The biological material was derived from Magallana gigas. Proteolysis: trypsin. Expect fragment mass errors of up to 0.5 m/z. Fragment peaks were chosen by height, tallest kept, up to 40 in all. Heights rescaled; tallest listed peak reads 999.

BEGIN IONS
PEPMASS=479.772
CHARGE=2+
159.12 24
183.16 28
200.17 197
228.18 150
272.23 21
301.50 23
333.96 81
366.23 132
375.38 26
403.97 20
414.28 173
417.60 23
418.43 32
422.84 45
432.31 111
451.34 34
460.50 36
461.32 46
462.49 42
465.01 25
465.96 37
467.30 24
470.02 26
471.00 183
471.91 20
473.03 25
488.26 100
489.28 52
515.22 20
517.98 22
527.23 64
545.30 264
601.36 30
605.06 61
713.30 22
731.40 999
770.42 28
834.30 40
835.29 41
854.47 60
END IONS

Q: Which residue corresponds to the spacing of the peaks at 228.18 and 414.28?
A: Gap 186.10: tryptophan (W), residue mass 186.08.

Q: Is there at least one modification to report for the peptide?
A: None to report.

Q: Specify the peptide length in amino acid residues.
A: 8 residues long.

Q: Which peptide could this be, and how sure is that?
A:
#1 NLWLGEVK: 99%

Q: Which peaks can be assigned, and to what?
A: 731.40 = y6, 545.30 = y5, 200.17 = a2, 471.00 = precursor-H2O++, 414.28 = b3, 228.18 = b2, 366.23 = y6++, 432.31 = y4, 527.23 = b4, 422.84 = y7++, 375.38 = y3, 159.12 = W immonium, 713.30 = b6

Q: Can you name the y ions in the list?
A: y3, y4, y5, y6 and y7.

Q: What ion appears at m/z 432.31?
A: m/z 432.31 represents y4, namely the last 4 residues (GEVK), charge 1+.